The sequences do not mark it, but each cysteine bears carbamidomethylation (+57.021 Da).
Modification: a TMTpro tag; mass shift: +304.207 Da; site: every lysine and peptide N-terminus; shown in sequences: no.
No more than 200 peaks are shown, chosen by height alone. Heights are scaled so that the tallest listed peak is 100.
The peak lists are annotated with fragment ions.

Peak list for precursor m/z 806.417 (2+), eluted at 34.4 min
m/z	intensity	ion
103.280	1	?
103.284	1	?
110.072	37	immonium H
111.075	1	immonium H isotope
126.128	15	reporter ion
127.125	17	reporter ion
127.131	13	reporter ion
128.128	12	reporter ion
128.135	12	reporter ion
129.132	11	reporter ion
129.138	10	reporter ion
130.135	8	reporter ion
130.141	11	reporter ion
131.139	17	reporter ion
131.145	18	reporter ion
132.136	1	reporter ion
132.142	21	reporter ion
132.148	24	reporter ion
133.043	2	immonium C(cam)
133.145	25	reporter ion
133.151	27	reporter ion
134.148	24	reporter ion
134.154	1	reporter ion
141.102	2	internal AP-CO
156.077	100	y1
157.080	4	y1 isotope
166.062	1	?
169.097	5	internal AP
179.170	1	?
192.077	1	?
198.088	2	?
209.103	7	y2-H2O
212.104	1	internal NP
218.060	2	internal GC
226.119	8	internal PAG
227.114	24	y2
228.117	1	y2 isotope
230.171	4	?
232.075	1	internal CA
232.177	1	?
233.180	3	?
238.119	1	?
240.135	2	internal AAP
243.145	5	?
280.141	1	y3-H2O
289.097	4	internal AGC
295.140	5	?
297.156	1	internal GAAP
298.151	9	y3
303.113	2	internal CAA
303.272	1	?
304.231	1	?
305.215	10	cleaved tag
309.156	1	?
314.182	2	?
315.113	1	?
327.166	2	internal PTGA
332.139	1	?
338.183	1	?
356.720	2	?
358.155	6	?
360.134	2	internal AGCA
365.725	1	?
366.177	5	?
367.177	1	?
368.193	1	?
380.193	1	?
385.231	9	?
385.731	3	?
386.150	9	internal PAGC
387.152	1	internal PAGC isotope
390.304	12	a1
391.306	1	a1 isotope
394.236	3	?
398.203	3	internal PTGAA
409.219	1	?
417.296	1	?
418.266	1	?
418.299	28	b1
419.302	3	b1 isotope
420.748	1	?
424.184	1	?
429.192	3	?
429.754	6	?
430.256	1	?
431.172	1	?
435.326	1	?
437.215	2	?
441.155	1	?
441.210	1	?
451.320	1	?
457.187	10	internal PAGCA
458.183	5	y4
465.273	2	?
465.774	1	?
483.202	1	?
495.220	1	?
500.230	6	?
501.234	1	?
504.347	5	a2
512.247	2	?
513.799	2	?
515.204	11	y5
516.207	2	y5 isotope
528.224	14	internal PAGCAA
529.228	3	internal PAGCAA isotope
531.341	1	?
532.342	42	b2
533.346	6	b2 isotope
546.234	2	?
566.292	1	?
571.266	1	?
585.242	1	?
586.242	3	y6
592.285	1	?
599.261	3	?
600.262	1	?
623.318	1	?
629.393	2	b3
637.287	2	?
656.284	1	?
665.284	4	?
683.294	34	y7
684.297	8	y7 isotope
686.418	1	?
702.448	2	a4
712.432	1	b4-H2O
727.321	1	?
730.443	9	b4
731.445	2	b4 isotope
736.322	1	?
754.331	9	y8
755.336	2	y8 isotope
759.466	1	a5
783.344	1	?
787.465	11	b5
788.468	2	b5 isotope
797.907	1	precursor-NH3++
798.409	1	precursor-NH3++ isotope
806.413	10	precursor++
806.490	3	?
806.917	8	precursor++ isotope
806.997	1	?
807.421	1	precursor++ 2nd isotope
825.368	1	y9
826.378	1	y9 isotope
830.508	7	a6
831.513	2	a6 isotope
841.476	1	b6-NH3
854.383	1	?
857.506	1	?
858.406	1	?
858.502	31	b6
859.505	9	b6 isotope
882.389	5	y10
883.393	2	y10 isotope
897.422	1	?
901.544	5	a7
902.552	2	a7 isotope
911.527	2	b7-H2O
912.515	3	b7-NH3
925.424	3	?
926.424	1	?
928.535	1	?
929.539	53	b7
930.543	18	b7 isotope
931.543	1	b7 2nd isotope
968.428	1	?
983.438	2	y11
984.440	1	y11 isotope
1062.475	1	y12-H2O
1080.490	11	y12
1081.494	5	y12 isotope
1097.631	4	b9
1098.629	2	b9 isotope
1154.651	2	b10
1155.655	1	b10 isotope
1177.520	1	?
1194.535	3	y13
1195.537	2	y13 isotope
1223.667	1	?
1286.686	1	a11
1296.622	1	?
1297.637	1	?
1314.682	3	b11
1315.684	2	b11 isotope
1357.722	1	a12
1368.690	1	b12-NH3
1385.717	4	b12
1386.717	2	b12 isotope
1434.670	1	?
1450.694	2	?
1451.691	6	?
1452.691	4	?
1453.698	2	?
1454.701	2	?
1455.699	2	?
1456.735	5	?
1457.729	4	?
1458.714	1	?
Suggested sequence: LNPTGAAPAGCAAH
Reliability: 0.99
Modifications: only the fixed ones
Formula: C62[13C]7H111N19[15N]2O21S
Calculated monoisotopic mass: 1610.8160 Da
Intensity explained: 84%
Backbone bonds with an ion: 13 of 13
Protein match: Rab9 effector protein with kelch motifs (RABEPK, Q7Z6M1)
Species: Homo sapiens
Neutral mass: 1610.819 Da
Order taken from the database: none

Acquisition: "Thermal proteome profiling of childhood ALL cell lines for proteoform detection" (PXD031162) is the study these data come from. Species of origin: Homo sapiens. Sample details: material: cells; health: childhood B cell precursor acute lymphoblastic leukemia; extract: soluble protein after heat treatment; fraction: 55. Protease: trypsin. Precursors were fragmented using HCD; instrument: Q Exactive HF.